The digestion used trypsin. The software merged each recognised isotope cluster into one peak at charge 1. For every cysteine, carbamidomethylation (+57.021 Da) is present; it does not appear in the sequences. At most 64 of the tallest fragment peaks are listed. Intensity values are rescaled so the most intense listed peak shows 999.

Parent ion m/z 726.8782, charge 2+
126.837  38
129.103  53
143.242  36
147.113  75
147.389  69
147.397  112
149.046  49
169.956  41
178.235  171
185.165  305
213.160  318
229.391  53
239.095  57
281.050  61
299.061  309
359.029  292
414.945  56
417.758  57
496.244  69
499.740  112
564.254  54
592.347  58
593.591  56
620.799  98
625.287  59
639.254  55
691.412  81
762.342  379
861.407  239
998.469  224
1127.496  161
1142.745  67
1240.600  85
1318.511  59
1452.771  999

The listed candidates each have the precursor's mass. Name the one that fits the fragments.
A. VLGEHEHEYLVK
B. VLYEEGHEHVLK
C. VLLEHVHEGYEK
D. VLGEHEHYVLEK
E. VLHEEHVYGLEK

Candidate C. Series b and y, matched ions: 4 for A, 4 for B, 14 for C, 4 for D and 4 for E.

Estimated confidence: secure, 99%
Ions assigned: 147.113 y1+ +K, 496.244 y4+ +GYE, 625.287 y5+ +E, 762.342 y6+ +H, 861.407 y7+ +V, 998.469 y8+ +H, 499.740 y8++, 1127.496 y9+ +E, 564.254 y9++, 1240.600 y10+ +L, 620.799 y10++, 213.160 b2+ +VL, 592.347 b5+ +LEH, 691.412 b6+ +V, 129.103 y1-H2O+, 185.165 a2+